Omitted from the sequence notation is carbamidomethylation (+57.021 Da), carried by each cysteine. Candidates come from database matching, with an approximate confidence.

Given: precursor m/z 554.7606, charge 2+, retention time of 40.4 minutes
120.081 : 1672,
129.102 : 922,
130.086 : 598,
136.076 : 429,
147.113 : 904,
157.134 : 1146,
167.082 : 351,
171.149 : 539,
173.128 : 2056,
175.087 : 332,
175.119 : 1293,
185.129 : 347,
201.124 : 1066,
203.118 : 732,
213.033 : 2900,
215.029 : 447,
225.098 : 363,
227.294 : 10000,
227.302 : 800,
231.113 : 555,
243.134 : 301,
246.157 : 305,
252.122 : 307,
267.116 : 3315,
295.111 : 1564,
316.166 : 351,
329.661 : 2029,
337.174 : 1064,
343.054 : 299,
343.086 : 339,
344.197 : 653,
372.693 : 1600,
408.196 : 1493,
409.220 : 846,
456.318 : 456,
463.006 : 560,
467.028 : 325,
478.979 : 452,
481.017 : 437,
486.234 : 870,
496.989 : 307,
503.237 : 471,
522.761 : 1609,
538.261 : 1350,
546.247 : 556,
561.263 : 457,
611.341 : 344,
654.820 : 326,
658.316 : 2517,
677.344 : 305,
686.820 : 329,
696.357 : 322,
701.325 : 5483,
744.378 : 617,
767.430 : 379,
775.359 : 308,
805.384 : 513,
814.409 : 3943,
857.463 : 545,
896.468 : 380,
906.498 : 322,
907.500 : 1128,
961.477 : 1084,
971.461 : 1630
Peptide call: M[Oxidation]FLYEYAR (confidence 99%)
Elemental formula: C52H73N11O14S; Calculated monoisotopic mass: 1107.5059 Da; Mass error: +0.7 ppm; Bond coverage: 7 of 7; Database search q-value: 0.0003; Source protein: Albumin (ALB, P02768); Position in protein: 353-360; Measured neutral mass: 1107.507 Da; Cleavage: one end was not made by the enzyme; Residues the ladder does not order: none
Fragment ions:
175.12 → y1
246.16 → y2
409.22 → y3
538.26 → y4
701.33 → y5
814.41 → y6
961.48 → y7
295.11 → b2
408.20 → b3
231.11 → b2-CH4SO
344.20 → b3-CH4SO
267.12 → a2
522.76 → p-CH4SO^2
546.25 → p-NH3^2
120.08 → imm F
136.08 → imm Y

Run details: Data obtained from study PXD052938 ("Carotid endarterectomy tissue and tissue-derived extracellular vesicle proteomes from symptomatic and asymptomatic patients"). organism=Homo sapiens. Digested with trypsin. For these measurements the instrument was Orbitrap Exploris 480 and fragmentation was done by HCD.